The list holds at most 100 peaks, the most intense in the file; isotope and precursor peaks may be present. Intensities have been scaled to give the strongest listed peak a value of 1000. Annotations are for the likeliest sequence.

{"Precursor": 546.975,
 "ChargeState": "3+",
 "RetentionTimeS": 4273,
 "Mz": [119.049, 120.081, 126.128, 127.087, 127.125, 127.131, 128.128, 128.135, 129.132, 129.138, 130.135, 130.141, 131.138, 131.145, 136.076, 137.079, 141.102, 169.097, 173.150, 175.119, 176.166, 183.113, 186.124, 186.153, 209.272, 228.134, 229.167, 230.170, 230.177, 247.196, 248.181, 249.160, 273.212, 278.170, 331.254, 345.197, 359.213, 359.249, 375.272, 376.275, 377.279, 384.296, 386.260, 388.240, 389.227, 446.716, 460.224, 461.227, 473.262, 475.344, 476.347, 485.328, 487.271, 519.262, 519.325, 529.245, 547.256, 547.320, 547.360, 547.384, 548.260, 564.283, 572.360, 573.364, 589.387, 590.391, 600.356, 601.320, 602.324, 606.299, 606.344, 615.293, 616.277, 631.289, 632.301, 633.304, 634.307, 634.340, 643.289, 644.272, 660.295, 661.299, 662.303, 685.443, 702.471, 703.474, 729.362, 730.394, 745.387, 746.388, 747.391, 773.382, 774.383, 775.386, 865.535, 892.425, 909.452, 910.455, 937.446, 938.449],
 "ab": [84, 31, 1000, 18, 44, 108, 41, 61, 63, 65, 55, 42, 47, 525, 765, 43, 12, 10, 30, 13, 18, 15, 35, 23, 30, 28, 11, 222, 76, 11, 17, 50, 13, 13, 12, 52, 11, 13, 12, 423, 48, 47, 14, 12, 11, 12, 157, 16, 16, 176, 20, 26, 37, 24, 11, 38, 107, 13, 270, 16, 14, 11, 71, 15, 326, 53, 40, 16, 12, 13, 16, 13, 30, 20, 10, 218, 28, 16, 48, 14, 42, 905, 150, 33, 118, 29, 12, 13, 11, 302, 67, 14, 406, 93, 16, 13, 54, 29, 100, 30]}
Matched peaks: 126.128 [reporter], 661.299 [b4], 136.076 [immonium Y], 131.145 [reporter], 376.275 [y1], 774.383 [b5], 589.387 [y3], 746.388 [a5], 230.170 [intact tag], 633.304 [a4], 475.344 [y2], 460.224 [b2], 662.303 [b4 isotope], 702.471 [y4], 127.131 [reporter], 937.446 [b6], 775.386 [b5 isotope], 572.360 [y3-NH3], 747.391 [a5 isotope], 129.138 [reporter], 129.132 [reporter], 128.135 [reporter], 130.135 [reporter], 909.452 [a6], 590.391 [y3 isotope], 345.197 [b1], 643.289 [b4-H2O], 377.279 [y1 isotope], 131.138 [reporter], 127.125 [reporter], 137.079 [immonium Y isotope], 130.141 [reporter], 128.128 [reporter], 529.245 [b3-H2O], 685.443 [y4-NH3], 938.449 [b6 isotope], 910.455 [a6 isotope], 703.474 [y4 isotope], 634.307 [a4 isotope], 228.134 [int(NL)], 519.262 [a3], 476.347 [y2 isotope], 461.227 [b2 isotope], 865.535 [y5], 573.364 [y3-NH3 isotope], 644.272 [b4-NH3], 359.249 [y1-NH3]
Call: (tmt)-DDSNLYINVK(tmt), very strong, 99%
PTMs: a TMT 6/10/11-plex tag on the N-terminus and a TMT 6/10/11-plex tag on K10
Chemical formula: C67[13C]8H121N15[15N]2O23
Calculated monoisotopic mass: 1637.9030 Da
Matched intensity: 83%
Bonds covered: 8 of 9
Protein's organism: Homo sapiens

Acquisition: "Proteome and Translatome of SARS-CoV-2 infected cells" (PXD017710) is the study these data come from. Origin (species): Homo sapiens. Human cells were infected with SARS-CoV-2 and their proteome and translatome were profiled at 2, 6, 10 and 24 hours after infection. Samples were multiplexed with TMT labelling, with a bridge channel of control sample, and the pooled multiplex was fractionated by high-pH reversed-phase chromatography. Recorded for this sample: run type: fraction series; material: cells; fraction: 3. Protease for the digest: trypsin. Peptides were fragmented with HCD and the spectra were recorded on Q Exactive HF.